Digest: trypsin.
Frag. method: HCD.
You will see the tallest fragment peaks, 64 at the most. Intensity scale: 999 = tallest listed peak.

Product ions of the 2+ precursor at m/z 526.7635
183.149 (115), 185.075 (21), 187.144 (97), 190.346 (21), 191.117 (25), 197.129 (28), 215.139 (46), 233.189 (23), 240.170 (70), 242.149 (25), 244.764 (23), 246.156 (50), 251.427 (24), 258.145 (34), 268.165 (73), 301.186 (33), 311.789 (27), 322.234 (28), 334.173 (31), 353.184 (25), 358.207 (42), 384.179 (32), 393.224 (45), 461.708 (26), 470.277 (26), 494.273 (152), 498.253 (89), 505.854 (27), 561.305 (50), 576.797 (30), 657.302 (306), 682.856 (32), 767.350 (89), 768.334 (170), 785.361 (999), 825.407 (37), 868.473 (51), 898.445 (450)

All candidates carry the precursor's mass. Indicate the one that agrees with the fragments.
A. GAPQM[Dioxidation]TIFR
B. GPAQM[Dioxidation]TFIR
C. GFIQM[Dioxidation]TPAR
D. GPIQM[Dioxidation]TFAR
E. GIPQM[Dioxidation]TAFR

Final answer: D, GPIQM[Dioxidation]TFAR.

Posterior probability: 0.90
Peak annotations: 240.170: a3, 242.149: int. IQ, 246.156: y2, 268.165: b3, 384.179: y6-H2O²⁺, 393.224: y3, 494.273: y4, 498.253: y8²⁺, 657.302: y5, 767.350: y6-H2O, 768.334: y6-NH3, 785.361: y6, 898.445: y7